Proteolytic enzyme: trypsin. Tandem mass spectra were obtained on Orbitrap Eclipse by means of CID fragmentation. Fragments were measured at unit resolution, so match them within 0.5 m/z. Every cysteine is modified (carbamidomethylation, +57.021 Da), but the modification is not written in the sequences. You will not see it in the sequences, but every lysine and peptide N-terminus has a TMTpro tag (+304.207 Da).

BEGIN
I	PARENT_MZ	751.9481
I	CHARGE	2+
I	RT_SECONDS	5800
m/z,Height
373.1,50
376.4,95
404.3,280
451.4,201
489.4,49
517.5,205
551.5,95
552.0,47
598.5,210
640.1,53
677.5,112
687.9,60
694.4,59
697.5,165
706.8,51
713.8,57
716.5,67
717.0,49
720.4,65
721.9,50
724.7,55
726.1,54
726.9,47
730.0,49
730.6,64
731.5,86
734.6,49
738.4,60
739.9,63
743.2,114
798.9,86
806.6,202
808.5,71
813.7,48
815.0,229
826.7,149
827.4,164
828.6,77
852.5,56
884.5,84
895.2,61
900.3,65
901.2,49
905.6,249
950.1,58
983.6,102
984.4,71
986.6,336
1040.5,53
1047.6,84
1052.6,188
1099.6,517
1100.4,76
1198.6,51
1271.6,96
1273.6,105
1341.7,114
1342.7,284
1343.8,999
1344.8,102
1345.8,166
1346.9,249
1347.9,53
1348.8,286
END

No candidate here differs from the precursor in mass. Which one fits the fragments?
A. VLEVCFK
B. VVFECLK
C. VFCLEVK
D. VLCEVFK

Best fit: D
Ion matches (b and y): 8 for A, 5 for B, 5 for C and 12 for D.

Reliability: 0.99
Ion assignments:
mz,ion
451.4,y1
598.5,y2
697.5,y3
826.7,y4
986.6,y5
1099.6,y6
404.3,b1
517.5,b2
677.5,b3
806.6,b4
905.6,b5
1052.6,b6
808.5,y4-H2O
376.4,a1
489.4,a2
743.2,precursor-H2O++
1100.4,y6 isotope